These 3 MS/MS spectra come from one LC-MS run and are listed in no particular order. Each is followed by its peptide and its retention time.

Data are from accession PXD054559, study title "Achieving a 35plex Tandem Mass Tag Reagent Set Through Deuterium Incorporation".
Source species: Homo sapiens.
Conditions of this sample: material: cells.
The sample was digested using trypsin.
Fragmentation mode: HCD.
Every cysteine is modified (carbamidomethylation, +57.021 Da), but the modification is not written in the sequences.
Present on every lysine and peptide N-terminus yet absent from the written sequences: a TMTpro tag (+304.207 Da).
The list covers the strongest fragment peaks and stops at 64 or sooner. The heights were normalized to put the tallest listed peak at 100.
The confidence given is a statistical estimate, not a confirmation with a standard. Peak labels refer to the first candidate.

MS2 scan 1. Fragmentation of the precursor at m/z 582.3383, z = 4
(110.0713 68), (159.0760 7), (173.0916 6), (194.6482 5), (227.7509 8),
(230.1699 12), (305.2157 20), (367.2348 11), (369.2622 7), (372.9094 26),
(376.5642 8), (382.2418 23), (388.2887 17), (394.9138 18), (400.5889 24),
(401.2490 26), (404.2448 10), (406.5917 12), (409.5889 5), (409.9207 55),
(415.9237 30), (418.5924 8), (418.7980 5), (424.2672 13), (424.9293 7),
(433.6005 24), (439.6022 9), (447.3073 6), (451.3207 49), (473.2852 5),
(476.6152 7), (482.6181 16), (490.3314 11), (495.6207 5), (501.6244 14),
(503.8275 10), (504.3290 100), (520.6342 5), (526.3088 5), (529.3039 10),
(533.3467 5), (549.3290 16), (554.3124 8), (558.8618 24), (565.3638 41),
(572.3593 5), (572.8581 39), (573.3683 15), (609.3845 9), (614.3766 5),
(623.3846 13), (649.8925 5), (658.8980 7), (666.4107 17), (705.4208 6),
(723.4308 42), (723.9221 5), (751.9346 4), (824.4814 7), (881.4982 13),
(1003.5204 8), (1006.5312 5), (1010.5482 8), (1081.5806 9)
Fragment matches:
* 110.0713 = imm. H
* 159.0760 = internal-GT
* 173.0916 = internal-TA
* 305.2157 = cleaved tag
* 369.2622 = b1++
* 382.2418 = b5+++
* 415.9237 = b6+++
* 418.7980 = b2++
* 439.6022 = b7+++
* 447.3073 = b3++
* 451.3207 = y1
* 482.6181 = b8+++
* 501.6244 = b9+++
* 504.3290 = b4++
* 554.3124 = b11+++
* 565.3638 = y2
* 572.8581 = b5++
* 614.3766 = b6-H2O++
* 623.3846 = b6++
* 649.8925 = b7-H2O++
* 658.8980 = b7++
* 666.4107 = y3
* 705.4208 = y4-H2O
* 723.4308 = y4
* 751.9346 = b9++
* 824.4814 = y5
* 881.4982 = y6
* 1010.5482 = y7
* 1081.5806 = y8
Interpretation: KVGNHTAEGTGTNK
Confidence: very strong, 99%
RT (min): 13.9

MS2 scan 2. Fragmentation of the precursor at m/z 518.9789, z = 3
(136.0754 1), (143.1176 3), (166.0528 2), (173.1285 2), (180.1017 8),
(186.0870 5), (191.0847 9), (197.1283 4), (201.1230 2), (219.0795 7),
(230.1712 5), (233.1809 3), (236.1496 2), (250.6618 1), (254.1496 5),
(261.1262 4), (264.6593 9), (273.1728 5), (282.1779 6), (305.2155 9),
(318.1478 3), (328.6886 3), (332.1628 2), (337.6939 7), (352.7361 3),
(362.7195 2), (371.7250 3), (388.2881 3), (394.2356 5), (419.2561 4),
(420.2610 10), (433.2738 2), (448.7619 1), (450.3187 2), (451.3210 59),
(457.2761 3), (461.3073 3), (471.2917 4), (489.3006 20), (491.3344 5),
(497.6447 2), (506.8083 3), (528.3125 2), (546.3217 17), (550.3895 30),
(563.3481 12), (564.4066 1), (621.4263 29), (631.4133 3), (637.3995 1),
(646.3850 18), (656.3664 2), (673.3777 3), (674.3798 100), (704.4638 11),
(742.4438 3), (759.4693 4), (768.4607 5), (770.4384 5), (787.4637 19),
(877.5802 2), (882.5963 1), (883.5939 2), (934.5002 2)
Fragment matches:
* 186.0870 = internal-GQ
* 191.0847 = internal-M(ox)A-CO
* 219.0795 = internal-M(ox)A
* 261.1262 = internal-IM(ox)
* 305.2155 = cleaved tag
* 318.1478 = internal-M(ox)AV
* 332.1628 = internal-IM(ox)A
* 451.3210 = y1
* 461.3073 = a2
* 471.2917 = b2-H2O
* 489.3006 = b2
* 497.6447 = precursor-CH4SO+++
* 528.3125 = b3-H2O
* 546.3217 = b3
* 550.3895 = y2
* 621.4263 = y3
* 646.3850 = a4
* 656.3664 = b4-H2O
* 674.3798 = b4
* 704.4638 = y4-CH4SO
* 759.4693 = a5
* 768.4607 = y4
* 770.4384 = b5-NH3
* 787.4637 = b5
* 934.5002 = b6
Interpretation: PSGQIM(ox)AVK
Confidence: very strong, 99%
RT (min): 29.7

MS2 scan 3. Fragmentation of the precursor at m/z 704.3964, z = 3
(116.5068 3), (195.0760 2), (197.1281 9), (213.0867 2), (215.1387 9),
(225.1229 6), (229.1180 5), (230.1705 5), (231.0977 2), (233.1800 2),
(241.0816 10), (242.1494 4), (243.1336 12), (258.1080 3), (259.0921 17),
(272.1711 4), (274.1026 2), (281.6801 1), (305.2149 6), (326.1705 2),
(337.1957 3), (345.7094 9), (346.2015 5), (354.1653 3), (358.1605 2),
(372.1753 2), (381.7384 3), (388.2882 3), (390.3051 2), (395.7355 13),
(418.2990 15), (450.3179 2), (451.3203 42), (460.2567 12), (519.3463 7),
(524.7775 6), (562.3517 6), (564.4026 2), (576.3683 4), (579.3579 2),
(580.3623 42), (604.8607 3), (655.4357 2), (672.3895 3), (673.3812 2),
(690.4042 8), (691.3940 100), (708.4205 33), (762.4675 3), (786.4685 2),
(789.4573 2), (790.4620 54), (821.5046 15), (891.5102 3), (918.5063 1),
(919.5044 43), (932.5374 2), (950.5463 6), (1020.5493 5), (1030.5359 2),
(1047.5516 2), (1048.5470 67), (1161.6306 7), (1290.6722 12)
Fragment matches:
* 215.1387 = internal-EL-CO
* 225.1229 = internal-EL-H2O
* 229.1180 = internal-VE
* 231.0977 = internal-EE-CO
* 241.0816 = internal-EE-H2O
* 242.1494 = internal-IQ
* 243.1336 = internal-EL
* 258.1080 = internal-QE
* 259.0921 = internal-EE
* 274.1026 = internal-TGD
* 281.6801 = y2-H2O++
* 305.2149 = cleaved tag
* 345.7094 = y3-H2O++
* 346.2015 = y3-NH3++
* 354.1653 = internal-EEL-H2O
* 358.1605 = internal-VEE
* 372.1753 = internal-EEL
* 390.3051 = a1
* 418.2990 = b1
* 451.3203 = y1
* 519.3463 = b2
* 562.3517 = y2-H2O
* 576.3683 = b3
* 580.3623 = y2
* 673.3812 = b4-H2O
* 690.4042 = y3-H2O
* 691.3940 = b4
* 708.4205 = y3
* 762.4675 = a5
* 790.4620 = b5
* 821.5046 = y4
* 891.5102 = a6
* 919.5044 = b6
* 932.5374 = y5-H2O
* 950.5463 = y5
* 1020.5493 = a7
* 1030.5359 = b7-H2O
* 1048.5470 = b7
* 1161.6306 = b8
* 1290.6722 = b9
Interpretation: LTGDVEELEIQEK
Confidence: very strong, 99%
RT (min): 65.4